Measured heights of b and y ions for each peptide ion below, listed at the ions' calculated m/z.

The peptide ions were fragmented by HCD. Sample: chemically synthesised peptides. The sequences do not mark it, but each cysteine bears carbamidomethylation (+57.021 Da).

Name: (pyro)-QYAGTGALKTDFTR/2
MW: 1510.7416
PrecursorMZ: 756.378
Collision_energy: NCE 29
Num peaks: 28
175.119 23 y1+
275.103 7 b2+
276.167 10 y2+
346.140 32 b3+
403.161 21 b4+
423.235 67 y3+
440.748 5 y7++
476.267 6 y8++
504.209 31 b5+
504.777 44 y9++
538.262 28 y4+
555.301 33 y10++
561.230 40 b6+
583.812 57 y11++
619.330 55 y12++
632.267 44 b7+
639.310 93 y5+
700.862 3 y13++
745.352 8 b8+
767.405 100 y6+
880.489 75 y7+
951.526 33 y8+
974.494 4 b10+
1008.547 90 y9+
1089.521 26 b11+
1109.595 16 y10+
1166.616 17 y11+
1237.654 4 y12+

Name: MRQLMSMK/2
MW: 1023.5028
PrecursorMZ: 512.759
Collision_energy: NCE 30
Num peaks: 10
147.113 100 y1+
278.153 36 y2+
288.149 14 b2+
365.185 43 y3+
374.186 14 b6++
416.207 7 b3+
529.292 29 b4+
660.332 64 b5+
737.368 14 y6+
878.405 86 b7+

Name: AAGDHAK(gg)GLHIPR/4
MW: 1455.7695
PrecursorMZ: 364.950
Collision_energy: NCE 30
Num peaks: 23
143.081 17 b2+
175.119 30 y1+
261.661 54 y4++
272.172 100 y2+
318.203 3 y5++
346.714 7 y6++
381.556 47 y9+++
385.256 68 y3+
419.899 37 y10+++
428.227 4 b12+++
438.906 57 y11+++
452.189 6 b5+
462.585 55 y12+++
467.783 16 y7++
503.301 33 y8++
522.315 59 y4+
571.831 27 y9++
629.344 8 y10++
635.399 7 y5+
657.855 8 y11++
692.420 31 y6+
934.558 5 y7+
1005.595 5 y8+

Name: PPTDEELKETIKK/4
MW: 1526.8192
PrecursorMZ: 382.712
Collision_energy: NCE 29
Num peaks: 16
147.113 100 y1+
195.113 10 b2+
275.208 45 y2+
287.192 10 y7+++
296.160 11 b3+
373.742 25 y6++
411.187 94 b4+
430.284 38 y7++
477.596 73 y12+++
489.340 23 y4+
540.230 41 b5+
616.840 28 y10++
618.382 56 y5+
667.364 55 y11++
669.273 14 b6+
746.477 10 y6+

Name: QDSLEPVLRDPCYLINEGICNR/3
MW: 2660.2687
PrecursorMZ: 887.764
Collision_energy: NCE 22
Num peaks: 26
175.119 3 y1+
244.093 9 b2+
331.125 2 b3+
444.209 5 b4+
449.193 8 y3+
544.779 2 y9++
573.251 16 b5+
619.298 12 y5+
705.838 2 b12++
748.341 9 y6+
754.853 7 y12++
787.369 6 b13++
843.911 21 b14++
862.384 28 y7+
890.417 7 y14++
900.453 15 b15++
946.959 3 y15++
957.475 4 b16++
975.468 13 y8+
1045.020 100 y17++
1088.552 5 y9+
1109.541 25 y18++
1153.585 2 b10+
1166.083 2 y19++
1209.599 13 y20++
1267.112 2 y21++

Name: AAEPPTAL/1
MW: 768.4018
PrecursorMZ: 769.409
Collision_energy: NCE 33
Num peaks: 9
143.081 3 b2+
272.124 2 b3+
304.187 1 y3+
369.177 2 b4+
401.239 13 y4+
466.230 1 b5+
498.292 100 y5+
567.277 2 b6+
638.314 6 b7+

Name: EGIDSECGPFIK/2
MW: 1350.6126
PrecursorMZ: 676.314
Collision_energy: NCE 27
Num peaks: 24
147.113 42 y1+
187.071 35 b2+
260.197 19 y2+
300.155 13 b3+
407.265 4 y3+
415.182 9 b4+
425.710 2 y7++
469.226 4 y8++
502.214 3 b5+
504.318 22 y4+
526.740 5 y9++
561.340 53 y5+
583.282 9 y10++
611.792 2 y11++
631.257 3 b6+
721.370 73 y6+
848.309 2 b8+
850.413 40 y7+
937.445 68 y8+
1052.472 100 y9+
1092.430 3 b10+
1165.556 6 y10+
1205.514 3 b11+
1222.577 3 y11+

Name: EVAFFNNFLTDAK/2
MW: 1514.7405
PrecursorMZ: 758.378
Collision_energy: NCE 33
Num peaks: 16
147.113 29 y1+
218.150 43 y2+
229.118 100 b2+
300.155 71 b3+
333.177 29 y3+
434.225 64 y4+
447.224 9 b4+
535.269 4 y9++
547.309 39 y5+
644.322 2 y11++
694.377 22 y6+
808.420 22 y7+
922.463 51 y8+
1069.531 57 y9+
1216.600 23 y10+
1287.637 22 y11+

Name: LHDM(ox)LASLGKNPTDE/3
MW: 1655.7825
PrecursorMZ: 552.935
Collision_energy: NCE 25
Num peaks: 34
148.060 41 y1+
251.150 12 b2+
257.110 3 b4++
263.087 65 y2+
313.652 14 b5++
349.171 27 b6++
364.135 2 y3+
366.177 4 b3+
380.677 2 y7++
392.687 25 b7++
437.219 20 y8++
449.229 4 b8++
461.188 23 y4+
477.739 2 b9++
480.735 6 y9++
513.213 23 b4+
541.787 3 b10++
575.231 10 y5+
598.808 15 b11++
626.297 52 b5+
647.335 4 b12++
697.334 29 b6+
697.858 27 b13++
703.326 8 y6+
755.372 28 b14++
760.347 100 y7+
784.366 36 b7+
873.431 14 y8+
897.450 4 b8+
954.471 2 b9+
960.463 33 y9+
1031.500 1 y10+
1082.566 2 b10+
1196.609 1 b11+